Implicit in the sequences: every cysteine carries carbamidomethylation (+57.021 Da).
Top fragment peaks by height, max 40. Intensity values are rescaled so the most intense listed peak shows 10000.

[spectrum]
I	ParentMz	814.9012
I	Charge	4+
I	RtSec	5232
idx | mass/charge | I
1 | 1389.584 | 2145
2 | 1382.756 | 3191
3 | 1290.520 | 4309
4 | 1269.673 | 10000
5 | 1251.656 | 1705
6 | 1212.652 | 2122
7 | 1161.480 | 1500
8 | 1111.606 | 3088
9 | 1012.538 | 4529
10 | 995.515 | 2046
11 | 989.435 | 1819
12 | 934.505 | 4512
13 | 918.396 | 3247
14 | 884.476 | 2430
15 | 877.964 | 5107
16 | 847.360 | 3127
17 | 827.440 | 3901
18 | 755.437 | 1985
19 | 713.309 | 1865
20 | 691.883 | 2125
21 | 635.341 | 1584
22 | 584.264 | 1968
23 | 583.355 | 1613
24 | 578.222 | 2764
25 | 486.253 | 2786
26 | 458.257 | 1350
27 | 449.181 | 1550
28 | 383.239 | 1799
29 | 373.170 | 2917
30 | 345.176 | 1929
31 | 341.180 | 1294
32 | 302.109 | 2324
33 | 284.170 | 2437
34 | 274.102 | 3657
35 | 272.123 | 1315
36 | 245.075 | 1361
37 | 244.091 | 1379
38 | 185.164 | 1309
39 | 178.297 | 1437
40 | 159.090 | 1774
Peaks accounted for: y2 284.170, y3 383.239, y5 583.355, y7 755.437, y8 884.476, y9 1012.538, y10 1111.606, y11 1212.652, y12 1269.673, y12²⁺ 635.341, y13 1382.756, y13²⁺ 691.883, y16²⁺ 827.440, y17²⁺ 877.964, y18²⁺ 934.505, b2 302.109, b3 449.181, b4 578.222, b7 847.360, b8 918.396, b9 989.435, b11 1161.480, b12 1290.520, b13 1389.584, y9-NH3 995.515, y12-H2O 1251.656, int AGD 244.091, int DE 245.075, int GDV 272.123, int TGD 274.102, int PTAA 341.180, int TGDV 373.170, W immonium 159.090
Plausible peptides: {"WDFEPTAAAGDEVITGDVIGTVQETASIVHK": 0.99}
Modifications: none | Mass error: -5.5 ppm | Intensity explained: 88% | Protein's organism: Methanococcus maripaludis

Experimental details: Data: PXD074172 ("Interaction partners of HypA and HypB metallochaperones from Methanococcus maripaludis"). The sample derives from Methanococcus maripaludis. The sample: material: Strep-Tactin affinity-purified protein complexes. Digestion enzyme: trypsin. The experiment used Orbitrap Fusion Lumos as its mass spectrometer.